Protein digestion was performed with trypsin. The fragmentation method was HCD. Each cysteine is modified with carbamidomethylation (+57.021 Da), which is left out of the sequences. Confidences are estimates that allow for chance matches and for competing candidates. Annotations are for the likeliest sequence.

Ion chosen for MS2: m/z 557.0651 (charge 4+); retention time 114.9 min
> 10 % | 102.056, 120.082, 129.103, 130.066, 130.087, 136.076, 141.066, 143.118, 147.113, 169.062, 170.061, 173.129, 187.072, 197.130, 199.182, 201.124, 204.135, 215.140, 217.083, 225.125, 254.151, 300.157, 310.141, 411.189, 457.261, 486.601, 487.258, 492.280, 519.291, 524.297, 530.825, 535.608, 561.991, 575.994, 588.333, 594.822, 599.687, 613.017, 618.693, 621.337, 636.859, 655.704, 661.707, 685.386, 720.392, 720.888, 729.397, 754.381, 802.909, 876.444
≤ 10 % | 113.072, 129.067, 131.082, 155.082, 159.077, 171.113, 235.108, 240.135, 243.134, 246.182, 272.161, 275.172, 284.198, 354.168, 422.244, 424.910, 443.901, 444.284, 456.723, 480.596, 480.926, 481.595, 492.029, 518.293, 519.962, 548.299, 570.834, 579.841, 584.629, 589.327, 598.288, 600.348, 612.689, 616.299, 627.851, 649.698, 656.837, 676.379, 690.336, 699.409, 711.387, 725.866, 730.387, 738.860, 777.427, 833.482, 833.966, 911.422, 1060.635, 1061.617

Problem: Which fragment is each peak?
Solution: y1 +K (147.113), y2 +V (246.182), y9^2+ (579.841), y12^2+ +PSD (729.397), y12^3+ (486.601), y13^3+ +L (524.297), y14^3+ +L (561.991), y15^3+ +I (599.687), y16^3+ +G (618.693), y17^3+ +E (661.707), y18^3+ +L (699.409), b2 +EL (243.134), y1-H2O (129.103), y1-NH3 (130.087), y5-H2O (600.348), y9-H2O^2+ (570.834), y12-H2O^2+ (720.392), y12-NH3^2+ (720.888), y13-NH3^2+ (777.427), y14-H2O^2+ (833.482), y14-NH3^2+ (833.966), b2-H2O (225.125), b3-H2O (354.168), b4-H2O (411.189), a1 (102.056), a2 (215.140), int(GIL) (284.198), int(LEG) (300.157)

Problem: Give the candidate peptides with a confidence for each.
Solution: ELEGILLPSDRDRLRSEVK - 99%

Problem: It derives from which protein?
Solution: Protein OS-9 (OS9, Q13438), residues 439 to 457.

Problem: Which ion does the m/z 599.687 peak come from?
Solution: The signal at m/z 599.687 corresponds to y15^3+, namely the last 15 residues (ILLPSDRDRLRSEVK), charge 3+.

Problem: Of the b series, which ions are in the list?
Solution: b2.

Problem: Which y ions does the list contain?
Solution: y1, y2, y9, y12, y13, y14, y15, y16, y17 and y18.